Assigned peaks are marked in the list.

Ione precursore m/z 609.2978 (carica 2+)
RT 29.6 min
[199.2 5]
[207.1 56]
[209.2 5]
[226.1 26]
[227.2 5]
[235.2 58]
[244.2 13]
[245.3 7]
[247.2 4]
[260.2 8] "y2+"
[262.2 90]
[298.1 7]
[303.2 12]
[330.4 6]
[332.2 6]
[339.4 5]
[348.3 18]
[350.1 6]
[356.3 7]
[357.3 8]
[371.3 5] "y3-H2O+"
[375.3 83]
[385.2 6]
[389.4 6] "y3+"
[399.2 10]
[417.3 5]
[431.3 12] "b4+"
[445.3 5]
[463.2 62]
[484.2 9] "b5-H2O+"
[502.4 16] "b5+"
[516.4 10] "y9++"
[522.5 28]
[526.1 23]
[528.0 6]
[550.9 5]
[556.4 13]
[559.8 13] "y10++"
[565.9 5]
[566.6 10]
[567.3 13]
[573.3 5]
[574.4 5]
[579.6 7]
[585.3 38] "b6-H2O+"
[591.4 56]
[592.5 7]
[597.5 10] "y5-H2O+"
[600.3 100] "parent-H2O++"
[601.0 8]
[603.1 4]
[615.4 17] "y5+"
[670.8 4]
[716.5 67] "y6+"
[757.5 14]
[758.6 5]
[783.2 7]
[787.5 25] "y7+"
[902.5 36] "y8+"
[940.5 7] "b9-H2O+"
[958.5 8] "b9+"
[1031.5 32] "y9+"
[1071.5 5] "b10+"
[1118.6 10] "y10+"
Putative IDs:
  VSEDATPEELK (prob. 99%)
Molecular formula: C51H84N12O22; Theoretical neutral mass: 1216.5823 Da; Backbone bonds with an ion: 9 of 10; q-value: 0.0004; Measured neutral mass: 1216.581 Da; Residues whose order the peaks leave open: P7-E8

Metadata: The sample material stems from Bacteroides thetaiotaomicron. The sample: strain: 3731. Enzymatic digestion was performed using trypsin. For these measurements the instrument was LTQ Orbitrap Classic and fragmentation was done by CID. MS2 resolution: low (0.5 m/z tolerance).